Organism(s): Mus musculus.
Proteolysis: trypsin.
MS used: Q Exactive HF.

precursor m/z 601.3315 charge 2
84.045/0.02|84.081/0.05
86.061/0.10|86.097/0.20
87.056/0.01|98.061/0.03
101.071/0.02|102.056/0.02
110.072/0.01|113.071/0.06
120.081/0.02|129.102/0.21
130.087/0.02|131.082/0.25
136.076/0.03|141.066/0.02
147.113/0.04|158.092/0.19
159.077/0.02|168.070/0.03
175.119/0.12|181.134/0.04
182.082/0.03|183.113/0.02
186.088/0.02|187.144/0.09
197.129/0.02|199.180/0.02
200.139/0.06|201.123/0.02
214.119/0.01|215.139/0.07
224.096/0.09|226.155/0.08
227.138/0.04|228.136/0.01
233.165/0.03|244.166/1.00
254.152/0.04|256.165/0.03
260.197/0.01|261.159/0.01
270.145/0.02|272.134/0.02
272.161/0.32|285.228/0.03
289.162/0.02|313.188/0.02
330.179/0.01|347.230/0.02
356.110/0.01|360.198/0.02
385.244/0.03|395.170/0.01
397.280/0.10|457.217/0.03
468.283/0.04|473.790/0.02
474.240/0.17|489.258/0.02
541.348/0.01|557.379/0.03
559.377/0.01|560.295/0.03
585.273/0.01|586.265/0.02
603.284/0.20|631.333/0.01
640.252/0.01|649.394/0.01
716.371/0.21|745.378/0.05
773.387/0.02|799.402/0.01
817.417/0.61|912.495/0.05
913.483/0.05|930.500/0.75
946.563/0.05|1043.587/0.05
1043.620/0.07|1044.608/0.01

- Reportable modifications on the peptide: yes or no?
  Yes, carbamidomethylation on the N-terminus.

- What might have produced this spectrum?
  #1 (+57.02)-TLLTIENANR	85%
#2 none of these	15%

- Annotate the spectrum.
  84.045: imm. E-18
86.097: imm. L/I
87.056: imm. N
102.056: imm. E
131.082: a(1)
158.092: y(1)-17
159.077: b(1)
175.119: y(1)
186.088: internal NA
187.144: internal LT-28
197.129: internal LT-18
215.139: internal LT
244.166: a(2)
254.152: b(2)-18
272.134: y(2)-17
272.161: b(2)
289.162: y(2)
360.198: y(3)
385.244: b(3)
457.217: y(4)-17
468.283: b(4)-18
474.240: y(4)
585.273: y(5)-18
586.265: y(5)-17
603.284: y(5)
716.371: y(6)
799.402: y(7)-18
817.417: y(7)
912.495: y(8)-18
930.500: y(8)
1043.587: y(9)

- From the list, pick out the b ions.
  b1, b2 and b3.

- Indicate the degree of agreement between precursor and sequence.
  That is an error of +1.8 ppm, since the calculated m/z is 601.3304.

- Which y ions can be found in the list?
  y1, y2, y3, y4, y5, y6, y7, y8 and y9.

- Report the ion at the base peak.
  m/z 244.166 represents a(2), namely the first 2 residues (TL), charge 1+, minus CO.